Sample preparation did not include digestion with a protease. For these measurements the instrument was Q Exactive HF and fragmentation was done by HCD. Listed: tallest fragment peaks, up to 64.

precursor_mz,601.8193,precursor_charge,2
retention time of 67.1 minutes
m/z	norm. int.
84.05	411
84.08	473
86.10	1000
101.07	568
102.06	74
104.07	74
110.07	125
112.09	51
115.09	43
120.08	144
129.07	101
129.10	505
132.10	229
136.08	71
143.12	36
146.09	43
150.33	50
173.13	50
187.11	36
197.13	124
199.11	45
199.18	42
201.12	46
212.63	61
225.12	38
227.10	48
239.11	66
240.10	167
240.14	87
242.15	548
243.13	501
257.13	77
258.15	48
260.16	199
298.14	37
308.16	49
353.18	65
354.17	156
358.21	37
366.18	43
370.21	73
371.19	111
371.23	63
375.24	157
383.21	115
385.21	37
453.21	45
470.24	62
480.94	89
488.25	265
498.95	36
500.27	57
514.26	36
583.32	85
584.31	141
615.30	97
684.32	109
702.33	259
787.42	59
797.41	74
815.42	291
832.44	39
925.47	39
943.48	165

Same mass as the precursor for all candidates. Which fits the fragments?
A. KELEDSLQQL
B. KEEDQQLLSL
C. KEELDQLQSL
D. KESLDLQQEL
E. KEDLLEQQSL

Candidate A.

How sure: high
Annotated peaks: imm E-H2O = 84.05; imm K-NH3 = 84.08; imm L/I = 86.10; imm Q = 101.07; imm E = 102.06; y1 = 132.10; b2-H2O = 240.14; y2-H2O = 242.15; y2-NH3 = 243.13; b2 = 258.15; y2 = 260.16; y3-H2O = 370.21; y3-NH3 = 371.19; b3 = 371.23; b4 = 500.27; b5 = 615.30; b6-H2O = 684.32; b6 = 702.33; a7 = 787.42; b7-H2O = 797.41; b7 = 815.42; b8-H2O = 925.47; b8 = 943.48